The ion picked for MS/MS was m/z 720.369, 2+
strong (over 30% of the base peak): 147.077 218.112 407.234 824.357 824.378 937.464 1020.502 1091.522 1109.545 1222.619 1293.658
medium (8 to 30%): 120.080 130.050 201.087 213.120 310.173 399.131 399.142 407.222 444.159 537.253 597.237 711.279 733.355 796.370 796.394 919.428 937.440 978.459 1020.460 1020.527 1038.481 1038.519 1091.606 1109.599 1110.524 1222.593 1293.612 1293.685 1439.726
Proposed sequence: TWGDHGGIITAIAQ (0.98)
Calculated monoisotopic mass: 1438.7205 Da | Share of listed intensity explained: 59% | Backbone bonds with an ion: 8 of 13 | Species: Homo sapiens | Observed mass: 1438.723 Da | Residues the ladder does not order: T1-H5
Peak labels:
- 130.050: y(1)-NH3
- 147.077: y(1)
- 201.087: y(2)-NH3
- 218.112: y(2)
- 597.237: b(5)
- 711.279: b(7)
- 796.370: a(8)
- 824.378: b(8)
- 919.428: b(9)-H2O
- 937.464: b(9)
- 1020.502: b(10)-H2O
- 1038.519: b(10)
- 1091.522: b(11)-H2O
- 1109.545: b(11)
- 1222.619: b(12)
- 1293.658: b(13)
- 1439.726: p

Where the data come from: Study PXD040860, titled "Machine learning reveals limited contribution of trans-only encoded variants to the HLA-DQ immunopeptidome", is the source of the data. The specimen is from Homo sapiens. Sample conditions: run type: fraction series; strain: IHW09090; material: HLA-homozygous B lymphoblastoid cells; medium: RPMI with 15% fetal bovine serum and sodium pyruvate; extract: HLA-DQ-bound peptides (SPVL3 antibody affinity eluate); fraction: RP-HPLC fraction 22. Digestion: none; peptides measured without protease treatment. Note that the instrument was TripleTOF 5600.